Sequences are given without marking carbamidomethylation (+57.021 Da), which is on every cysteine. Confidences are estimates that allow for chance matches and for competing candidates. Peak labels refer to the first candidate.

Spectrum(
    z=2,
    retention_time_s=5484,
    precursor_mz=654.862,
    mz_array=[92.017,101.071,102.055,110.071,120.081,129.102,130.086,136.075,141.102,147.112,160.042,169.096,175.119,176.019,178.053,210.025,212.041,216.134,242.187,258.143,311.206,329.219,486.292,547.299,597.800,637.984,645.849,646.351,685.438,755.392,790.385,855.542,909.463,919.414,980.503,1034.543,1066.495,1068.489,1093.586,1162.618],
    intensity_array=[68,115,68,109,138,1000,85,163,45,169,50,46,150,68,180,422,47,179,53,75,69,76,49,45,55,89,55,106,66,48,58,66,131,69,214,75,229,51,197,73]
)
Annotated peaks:
y1	147.11
y8	909.46
y9	980.50
y10	1093.59
y10²⁺	547.30
b2	216.13
b3	329.22
b10	1034.54
b11	1162.62
y1-H2O	129.10
y1-NH3	130.09
y2-NH3	258.14
b3-H2O	311.21
parent-H2O²⁺	645.85
parent-NH3²⁺	646.35
immonium Q	101.07
immonium E	102.06
Top candidate: SKLAGLEEALQK + a sodium ion in place of a proton (+21.982 Da) (site open)
Reliability: 40%
Precursor neutral mass: 1307.709 Da

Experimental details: Species in the dataset: Homo sapiens and Mus musculus. The peptides result from digestion with trypsin. Note that the instrument was Q Exactive.